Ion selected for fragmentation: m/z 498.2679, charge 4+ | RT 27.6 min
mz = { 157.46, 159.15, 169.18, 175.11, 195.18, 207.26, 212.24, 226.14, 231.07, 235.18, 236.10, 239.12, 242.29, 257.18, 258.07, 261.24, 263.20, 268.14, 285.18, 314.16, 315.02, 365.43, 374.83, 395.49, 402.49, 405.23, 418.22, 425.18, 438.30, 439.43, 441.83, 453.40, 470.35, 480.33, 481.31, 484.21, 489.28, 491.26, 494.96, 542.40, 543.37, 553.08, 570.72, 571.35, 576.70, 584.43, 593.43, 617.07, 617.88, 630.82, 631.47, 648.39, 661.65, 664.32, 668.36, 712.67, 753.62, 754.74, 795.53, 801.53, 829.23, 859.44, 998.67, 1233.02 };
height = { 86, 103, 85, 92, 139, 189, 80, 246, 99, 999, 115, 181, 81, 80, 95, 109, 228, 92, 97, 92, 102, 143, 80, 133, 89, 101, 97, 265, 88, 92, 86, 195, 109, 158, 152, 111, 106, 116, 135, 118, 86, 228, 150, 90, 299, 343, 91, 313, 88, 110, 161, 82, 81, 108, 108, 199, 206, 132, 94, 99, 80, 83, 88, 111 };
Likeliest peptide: VYAGETHPHSAQKPQVLK - very likely, 90%
Modifications: none
Calculated monoisotopic mass: 1989.0432 Da
Error: -0.4 ppm
Backbone bonds with an ion: 6 of 17
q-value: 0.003
Protein match: Large ribosomal subunit protein uL13 (rplM, Q9RXY1)
Residues: 150-167
Taxon: Deinococcus radiodurans
Residues the ladder does not order: V1-Y2, G4-H7, P8-H9, S10-Q12, P14-K18
Annotated peaks: 235.18: a2 | 584.43: y5 | 617.07: y11++ | 263.20: b2 | 712.67: y6 | 470.35: y4-NH3 | 998.67: y9 | 242.29: y2-H2O | 829.23: y15++

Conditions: Species: Deinococcus radiodurans R1 = ATCC 13939 = DSM 20539. Lysates were pulled down with biotinylated 8-oxoG or unmodified 24-mer RNA on streptavidin beads and eluted with high salt. The eluate was run briefly into SDS-PAGE and digested with trypsin in-gel. LC-MS/MS on Orbitrap, with Sequest HT spectral counting. Conditions of this sample: strain: R1 (ATCC 13939); material: whole-cell lysate; genotype: wild type; treatment: 8-oxoG-modified RNA bait; medium: TGY; time: harvested at OD600 0.8; extract: RNA affinity pull-down eluate. The digesting enzyme was trypsin. Fragmentation mode: HCD. MS2 resolution: low (0.5 m/z tolerance).